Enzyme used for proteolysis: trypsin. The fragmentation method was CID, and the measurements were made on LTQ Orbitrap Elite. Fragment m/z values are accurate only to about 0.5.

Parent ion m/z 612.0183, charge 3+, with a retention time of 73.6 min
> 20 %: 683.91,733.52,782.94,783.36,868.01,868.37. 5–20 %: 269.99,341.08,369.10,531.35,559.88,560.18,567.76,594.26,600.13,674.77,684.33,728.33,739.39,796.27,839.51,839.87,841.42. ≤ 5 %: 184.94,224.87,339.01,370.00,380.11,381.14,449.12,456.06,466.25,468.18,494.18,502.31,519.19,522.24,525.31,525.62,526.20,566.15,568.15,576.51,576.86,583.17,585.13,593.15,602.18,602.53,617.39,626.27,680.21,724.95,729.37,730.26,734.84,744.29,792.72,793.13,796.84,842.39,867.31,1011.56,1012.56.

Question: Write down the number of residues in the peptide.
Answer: 17 amino acid residues.

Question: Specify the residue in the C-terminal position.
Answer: The residue is lysine (K).

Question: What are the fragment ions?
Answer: y12^2 at 683.91, y13^2 at 733.52, y14^2 at 782.94, y15^2 at 839.51, y15^3 at 560.18, y16^2 at 868.01, b3 at 269.99, b4 at 369.10, b5 at 468.18, y12-H2O^2 at 674.77, b4 iso1 at 370.00

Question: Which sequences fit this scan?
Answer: VGLVVDQIIGDHQTVIK (99%)

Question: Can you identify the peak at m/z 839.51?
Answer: The m/z 839.51 peak is y15^2, meaning the last 15 residues (LVVDQIIGDHQTVIK), charge 2+.